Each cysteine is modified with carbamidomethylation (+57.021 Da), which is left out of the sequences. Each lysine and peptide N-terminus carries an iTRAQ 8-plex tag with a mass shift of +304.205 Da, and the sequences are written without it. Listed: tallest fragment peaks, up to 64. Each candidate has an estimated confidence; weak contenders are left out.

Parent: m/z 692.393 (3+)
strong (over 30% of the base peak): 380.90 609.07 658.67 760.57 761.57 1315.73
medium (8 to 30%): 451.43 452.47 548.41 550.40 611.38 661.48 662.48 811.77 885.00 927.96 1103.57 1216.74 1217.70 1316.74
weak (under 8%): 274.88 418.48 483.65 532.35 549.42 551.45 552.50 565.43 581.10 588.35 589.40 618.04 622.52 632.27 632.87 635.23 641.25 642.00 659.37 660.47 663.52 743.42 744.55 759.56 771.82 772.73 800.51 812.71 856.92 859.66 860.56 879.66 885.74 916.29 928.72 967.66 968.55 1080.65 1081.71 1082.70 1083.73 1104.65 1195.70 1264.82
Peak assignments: y2++ 274.88 | y4++ 380.90 | b1 418.48 | y1 451.43 | y1 13C 452.47 | y2 548.41 | y2 13C 549.42 | b7++ 609.07 | y8++ 618.04 | b8++ 658.67 | y4 760.57 | y4 13C 761.57 | y5 859.66 | b6 1103.57 | b6 13C 1104.65 | b7 1216.74 | b7 13C 1217.70 | b8 1315.73 | b8 13C 1316.74
First choice: IYYPDFIVPDPK (confidence 99%)
Mods: only the fixed ones; Theoretical neutral mass: 2074.1600 Da; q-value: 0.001

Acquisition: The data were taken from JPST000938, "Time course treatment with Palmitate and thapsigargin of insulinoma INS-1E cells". Sampled organism(s): Rattus rattus. Conditions of this sample: material: INS-1E insulinoma cells; strain: INS-1E. Digestion: trypsin. Acquisition: CID on LTQ Orbitrap Velos. Fragment masses are of low resolution, good to about 0.5 m/z.